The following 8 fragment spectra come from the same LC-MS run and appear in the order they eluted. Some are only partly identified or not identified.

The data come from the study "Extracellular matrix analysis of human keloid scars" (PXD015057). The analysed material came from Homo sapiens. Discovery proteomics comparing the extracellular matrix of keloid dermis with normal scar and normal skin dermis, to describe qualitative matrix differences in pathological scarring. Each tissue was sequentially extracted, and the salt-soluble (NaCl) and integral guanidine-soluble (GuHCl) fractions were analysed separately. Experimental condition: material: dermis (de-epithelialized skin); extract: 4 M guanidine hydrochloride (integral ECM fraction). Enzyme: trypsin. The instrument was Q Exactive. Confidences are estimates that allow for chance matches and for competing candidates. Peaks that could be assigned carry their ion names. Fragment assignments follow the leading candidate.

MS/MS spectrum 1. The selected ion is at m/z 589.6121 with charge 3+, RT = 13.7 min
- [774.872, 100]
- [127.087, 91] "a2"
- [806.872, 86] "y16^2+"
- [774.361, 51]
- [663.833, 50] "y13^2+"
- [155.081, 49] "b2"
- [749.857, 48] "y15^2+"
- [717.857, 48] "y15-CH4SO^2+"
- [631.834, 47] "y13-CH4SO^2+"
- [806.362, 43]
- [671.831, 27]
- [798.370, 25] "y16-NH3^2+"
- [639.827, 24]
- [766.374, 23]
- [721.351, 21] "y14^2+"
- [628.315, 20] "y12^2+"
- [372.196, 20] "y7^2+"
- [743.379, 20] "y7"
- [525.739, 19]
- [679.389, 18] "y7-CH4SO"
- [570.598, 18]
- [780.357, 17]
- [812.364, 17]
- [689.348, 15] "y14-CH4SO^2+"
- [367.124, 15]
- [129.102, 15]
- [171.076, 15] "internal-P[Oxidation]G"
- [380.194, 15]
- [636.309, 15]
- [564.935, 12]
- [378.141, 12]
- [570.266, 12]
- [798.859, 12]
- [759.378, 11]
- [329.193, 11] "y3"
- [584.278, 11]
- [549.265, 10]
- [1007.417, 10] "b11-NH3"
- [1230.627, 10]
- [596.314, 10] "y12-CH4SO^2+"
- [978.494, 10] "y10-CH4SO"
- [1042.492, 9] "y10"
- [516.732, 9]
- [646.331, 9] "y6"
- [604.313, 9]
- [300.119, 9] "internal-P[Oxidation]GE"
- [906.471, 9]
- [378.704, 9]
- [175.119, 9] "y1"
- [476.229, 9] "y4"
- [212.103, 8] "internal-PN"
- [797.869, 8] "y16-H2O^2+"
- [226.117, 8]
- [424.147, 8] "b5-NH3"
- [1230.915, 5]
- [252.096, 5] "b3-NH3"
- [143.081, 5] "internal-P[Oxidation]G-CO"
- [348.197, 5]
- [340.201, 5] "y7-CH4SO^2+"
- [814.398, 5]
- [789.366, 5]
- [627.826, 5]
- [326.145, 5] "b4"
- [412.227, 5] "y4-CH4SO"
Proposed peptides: {"GPNGDAGRP[Oxidation]GEPGLM[Oxidation]GPR": 0.55, "GPNGDAGRPGEP[Oxidation]GLM[Oxidation]GPR": 0.10}
The site of the modification is ambiguous.
Observed mass: 1765.814 Da

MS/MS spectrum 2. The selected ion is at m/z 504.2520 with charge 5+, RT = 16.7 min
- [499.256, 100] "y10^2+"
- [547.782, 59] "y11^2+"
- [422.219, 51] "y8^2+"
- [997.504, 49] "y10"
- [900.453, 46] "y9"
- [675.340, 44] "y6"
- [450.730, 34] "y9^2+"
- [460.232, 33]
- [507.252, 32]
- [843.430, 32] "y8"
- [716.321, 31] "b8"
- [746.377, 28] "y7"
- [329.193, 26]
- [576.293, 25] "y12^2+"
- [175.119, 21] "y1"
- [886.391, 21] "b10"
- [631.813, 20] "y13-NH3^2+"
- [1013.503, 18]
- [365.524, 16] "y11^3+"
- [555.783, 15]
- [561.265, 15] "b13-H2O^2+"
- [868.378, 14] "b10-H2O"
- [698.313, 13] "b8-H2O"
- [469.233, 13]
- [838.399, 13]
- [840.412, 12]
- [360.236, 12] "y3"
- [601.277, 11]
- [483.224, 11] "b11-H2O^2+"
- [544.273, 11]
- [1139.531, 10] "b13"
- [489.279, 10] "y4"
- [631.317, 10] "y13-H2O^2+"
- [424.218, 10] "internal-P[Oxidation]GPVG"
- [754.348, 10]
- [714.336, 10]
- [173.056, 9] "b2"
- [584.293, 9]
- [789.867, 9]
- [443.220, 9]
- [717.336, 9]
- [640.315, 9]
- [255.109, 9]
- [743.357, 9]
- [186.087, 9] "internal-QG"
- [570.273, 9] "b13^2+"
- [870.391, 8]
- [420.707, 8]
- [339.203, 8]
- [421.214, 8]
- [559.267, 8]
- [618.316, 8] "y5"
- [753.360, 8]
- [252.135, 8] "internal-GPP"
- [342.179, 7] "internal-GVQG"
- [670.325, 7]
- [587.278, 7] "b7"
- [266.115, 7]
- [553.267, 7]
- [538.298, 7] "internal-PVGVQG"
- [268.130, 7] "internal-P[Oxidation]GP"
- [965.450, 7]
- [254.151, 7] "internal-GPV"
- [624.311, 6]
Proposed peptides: {"GDTGAKGEP[Oxidation]GPVGVQGPPGPAGEEGKR": 0.70}
Observed mass: 2516.224 Da

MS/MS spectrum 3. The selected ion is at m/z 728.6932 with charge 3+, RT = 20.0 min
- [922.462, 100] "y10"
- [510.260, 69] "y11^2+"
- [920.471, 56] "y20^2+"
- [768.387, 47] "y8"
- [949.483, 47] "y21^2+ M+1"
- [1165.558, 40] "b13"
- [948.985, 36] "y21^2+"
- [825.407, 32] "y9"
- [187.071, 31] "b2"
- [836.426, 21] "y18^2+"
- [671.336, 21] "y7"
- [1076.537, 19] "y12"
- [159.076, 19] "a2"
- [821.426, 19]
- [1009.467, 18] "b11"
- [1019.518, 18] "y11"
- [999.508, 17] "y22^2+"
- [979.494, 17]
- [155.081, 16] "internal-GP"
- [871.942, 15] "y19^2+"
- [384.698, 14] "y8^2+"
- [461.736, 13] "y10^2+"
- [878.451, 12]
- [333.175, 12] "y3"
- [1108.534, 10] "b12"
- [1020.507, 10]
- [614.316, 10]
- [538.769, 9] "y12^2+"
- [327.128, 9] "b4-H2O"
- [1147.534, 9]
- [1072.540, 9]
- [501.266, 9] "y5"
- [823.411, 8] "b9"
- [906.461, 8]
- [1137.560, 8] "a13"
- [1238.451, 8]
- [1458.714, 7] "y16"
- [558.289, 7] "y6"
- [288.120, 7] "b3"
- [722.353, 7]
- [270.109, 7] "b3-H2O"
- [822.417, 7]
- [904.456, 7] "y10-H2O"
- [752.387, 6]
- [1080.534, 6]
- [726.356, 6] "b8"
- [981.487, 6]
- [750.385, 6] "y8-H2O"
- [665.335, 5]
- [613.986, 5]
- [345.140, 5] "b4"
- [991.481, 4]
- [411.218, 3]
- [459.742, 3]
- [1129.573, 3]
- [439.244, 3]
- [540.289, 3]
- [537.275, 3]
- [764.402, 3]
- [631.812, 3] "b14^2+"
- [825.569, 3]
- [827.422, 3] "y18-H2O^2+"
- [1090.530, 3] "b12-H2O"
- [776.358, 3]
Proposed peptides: {"GETGPAGRPGEVGPPGPP[Oxidation]GPAGEK": 0.75}
Observed mass: 2183.058 Da

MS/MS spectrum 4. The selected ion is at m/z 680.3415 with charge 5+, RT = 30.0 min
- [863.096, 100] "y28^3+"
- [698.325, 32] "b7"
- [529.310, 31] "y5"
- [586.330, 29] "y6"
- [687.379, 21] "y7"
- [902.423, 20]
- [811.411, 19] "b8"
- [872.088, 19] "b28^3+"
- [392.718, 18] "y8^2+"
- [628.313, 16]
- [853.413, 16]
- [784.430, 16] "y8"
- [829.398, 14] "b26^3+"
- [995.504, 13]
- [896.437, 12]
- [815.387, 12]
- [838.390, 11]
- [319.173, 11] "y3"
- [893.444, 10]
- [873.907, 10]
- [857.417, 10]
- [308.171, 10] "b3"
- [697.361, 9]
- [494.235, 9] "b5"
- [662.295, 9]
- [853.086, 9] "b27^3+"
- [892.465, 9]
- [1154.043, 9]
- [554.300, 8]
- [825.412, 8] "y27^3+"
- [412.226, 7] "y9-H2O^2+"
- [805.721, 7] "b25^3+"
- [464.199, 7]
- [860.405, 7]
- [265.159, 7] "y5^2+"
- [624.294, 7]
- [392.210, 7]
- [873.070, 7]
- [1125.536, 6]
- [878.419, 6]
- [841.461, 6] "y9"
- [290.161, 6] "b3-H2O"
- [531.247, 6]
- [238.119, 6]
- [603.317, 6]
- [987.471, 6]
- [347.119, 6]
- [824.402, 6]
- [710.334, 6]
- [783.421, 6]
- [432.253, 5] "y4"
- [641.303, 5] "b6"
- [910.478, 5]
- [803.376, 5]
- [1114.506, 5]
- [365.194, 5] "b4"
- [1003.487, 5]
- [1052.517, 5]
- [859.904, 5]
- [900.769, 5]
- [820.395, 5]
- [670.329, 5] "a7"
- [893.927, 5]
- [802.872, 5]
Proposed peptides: {"GLHGEFGLP[Oxidation]GP[Oxidation]AGPRGERGPP[Oxidation]GESGAAGPTGPIGSR": 0.10, "GLHGEFGLP[Oxidation]GPAGP[Oxidation]RGERGPP[Oxidation]GESGAAGPTGPIGSR": 0.10, "GLHGEFGLP[Oxidation]GPAGPRGERGP[Oxidation]P[Oxidation]GESGAAGPTGPIGSR": 0.10}
The site of the modification is ambiguous.
Observed mass: 3396.671 Da

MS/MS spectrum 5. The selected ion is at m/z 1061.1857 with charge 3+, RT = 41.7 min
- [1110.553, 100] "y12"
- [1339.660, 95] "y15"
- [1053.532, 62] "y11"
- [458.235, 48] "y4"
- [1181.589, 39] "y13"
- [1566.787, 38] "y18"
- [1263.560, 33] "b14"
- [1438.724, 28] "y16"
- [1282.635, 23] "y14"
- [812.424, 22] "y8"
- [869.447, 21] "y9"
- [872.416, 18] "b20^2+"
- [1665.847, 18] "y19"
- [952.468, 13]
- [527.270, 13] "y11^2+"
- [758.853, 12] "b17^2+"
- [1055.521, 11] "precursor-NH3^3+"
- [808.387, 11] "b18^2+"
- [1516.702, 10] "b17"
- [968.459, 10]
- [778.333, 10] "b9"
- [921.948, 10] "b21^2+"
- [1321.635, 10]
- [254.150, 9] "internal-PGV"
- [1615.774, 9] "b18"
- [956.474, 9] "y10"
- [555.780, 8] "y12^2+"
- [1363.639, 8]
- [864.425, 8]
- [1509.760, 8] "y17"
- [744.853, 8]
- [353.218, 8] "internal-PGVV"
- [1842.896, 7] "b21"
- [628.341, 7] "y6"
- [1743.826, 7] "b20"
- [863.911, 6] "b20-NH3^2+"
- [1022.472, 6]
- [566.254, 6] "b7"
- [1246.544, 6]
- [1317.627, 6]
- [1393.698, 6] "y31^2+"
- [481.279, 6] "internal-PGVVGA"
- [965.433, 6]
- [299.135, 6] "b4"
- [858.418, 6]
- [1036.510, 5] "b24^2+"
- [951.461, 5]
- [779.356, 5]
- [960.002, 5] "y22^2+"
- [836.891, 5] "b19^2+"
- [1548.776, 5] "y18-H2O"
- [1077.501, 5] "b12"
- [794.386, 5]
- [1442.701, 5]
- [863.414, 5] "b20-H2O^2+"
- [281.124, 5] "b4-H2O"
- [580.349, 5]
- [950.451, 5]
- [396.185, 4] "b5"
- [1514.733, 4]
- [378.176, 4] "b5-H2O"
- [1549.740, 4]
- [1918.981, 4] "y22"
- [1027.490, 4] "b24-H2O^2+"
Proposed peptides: {"GPSGPP[Oxidation]GPDGNKGEPGVVGAVGTAGPSGPSGLPGER": 0.70}
Observed mass: 3180.535 Da

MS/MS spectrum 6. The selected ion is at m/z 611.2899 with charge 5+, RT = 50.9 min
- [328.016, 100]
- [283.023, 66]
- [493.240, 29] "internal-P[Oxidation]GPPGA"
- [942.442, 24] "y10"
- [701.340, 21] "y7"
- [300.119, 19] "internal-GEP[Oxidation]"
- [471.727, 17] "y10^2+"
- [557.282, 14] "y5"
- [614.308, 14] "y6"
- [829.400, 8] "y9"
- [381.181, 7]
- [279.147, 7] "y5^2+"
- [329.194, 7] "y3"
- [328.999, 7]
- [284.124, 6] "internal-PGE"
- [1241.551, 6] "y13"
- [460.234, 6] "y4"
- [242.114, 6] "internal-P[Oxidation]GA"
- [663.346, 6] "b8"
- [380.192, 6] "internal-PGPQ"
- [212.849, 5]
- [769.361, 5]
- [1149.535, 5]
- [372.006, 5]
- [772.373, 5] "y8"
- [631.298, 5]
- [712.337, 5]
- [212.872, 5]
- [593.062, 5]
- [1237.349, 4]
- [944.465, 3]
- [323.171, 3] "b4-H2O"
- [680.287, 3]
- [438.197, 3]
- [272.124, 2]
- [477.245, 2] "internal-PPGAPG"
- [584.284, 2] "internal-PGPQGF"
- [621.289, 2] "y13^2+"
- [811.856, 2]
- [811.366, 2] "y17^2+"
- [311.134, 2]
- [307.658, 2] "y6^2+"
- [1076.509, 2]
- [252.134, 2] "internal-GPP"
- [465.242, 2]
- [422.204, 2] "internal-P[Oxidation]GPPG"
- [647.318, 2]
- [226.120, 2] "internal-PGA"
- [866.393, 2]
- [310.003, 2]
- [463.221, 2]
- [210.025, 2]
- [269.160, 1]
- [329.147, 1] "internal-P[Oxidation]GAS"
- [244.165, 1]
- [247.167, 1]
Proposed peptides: {"GLP[Oxidation]GPPGAPGPQGFQGPPGEP[Oxidation]GEP[Oxidation]GASGPMGPR": 0.30, "GLPGPP[Oxidation]GAPGPQGFQGPPGEP[Oxidation]GEP[Oxidation]GASGPMGPR": 0.05}
The site of the modification is ambiguous.
Observed mass: 3051.413 Da

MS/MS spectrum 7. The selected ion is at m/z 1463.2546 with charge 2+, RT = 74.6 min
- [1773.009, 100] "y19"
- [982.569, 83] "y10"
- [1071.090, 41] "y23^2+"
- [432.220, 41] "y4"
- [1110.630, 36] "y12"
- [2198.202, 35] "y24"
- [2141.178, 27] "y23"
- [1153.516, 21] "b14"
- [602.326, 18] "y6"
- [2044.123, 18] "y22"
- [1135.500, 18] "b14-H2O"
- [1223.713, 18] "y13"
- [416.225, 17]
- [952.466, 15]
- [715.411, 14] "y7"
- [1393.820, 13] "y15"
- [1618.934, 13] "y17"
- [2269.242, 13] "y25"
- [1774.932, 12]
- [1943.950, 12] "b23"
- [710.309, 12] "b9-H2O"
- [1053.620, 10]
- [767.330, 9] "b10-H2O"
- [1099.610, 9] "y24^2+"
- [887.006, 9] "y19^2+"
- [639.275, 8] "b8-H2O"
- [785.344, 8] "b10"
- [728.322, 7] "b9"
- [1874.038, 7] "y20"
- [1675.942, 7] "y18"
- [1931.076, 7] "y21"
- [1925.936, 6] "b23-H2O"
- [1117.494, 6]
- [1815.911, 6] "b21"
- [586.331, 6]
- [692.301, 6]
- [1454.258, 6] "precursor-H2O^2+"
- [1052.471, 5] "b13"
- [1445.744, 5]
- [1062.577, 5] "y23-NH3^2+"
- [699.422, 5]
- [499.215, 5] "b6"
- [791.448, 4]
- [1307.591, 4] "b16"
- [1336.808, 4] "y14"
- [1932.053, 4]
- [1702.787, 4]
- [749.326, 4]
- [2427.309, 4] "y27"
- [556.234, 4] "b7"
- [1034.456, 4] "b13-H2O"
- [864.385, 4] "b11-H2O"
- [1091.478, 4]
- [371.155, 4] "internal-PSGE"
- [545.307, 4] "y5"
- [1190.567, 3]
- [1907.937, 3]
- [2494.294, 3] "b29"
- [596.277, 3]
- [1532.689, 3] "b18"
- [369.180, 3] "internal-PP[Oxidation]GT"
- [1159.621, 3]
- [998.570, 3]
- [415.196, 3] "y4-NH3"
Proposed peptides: {"GPSGEAGTAGPP[Oxidation]GTPGPQGLLGAPGILGLP[Oxidation]GSR": 0.75}
Observed mass: 2924.495 Da

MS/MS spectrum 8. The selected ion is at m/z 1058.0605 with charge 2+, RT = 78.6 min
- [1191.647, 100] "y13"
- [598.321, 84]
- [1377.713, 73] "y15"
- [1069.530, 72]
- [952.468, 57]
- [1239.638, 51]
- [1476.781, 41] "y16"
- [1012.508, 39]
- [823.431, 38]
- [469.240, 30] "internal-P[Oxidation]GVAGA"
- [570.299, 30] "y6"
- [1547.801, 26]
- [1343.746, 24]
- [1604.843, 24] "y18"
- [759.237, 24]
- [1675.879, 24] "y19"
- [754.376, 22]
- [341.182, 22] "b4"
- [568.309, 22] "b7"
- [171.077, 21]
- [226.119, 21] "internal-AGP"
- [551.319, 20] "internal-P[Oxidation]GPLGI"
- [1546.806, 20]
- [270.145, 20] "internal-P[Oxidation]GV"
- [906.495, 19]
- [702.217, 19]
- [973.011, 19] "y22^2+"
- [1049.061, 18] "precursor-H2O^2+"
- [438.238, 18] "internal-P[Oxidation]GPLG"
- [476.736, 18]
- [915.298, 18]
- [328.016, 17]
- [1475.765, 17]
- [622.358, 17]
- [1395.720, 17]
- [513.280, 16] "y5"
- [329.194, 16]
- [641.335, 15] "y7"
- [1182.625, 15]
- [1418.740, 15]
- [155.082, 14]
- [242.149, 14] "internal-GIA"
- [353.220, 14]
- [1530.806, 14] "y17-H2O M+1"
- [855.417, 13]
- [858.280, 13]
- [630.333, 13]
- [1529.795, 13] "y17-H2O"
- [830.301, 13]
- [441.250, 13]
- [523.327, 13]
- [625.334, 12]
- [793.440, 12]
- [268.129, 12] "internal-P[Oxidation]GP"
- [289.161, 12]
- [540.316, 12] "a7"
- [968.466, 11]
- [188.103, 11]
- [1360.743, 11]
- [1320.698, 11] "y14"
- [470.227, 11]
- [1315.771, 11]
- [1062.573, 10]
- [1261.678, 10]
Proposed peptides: {"GLP[Oxidation]GVAGAVGEP[Oxidation]GPLGIAGPP[Oxidation]GAR": 0.65}
Observed mass: 2114.106 Da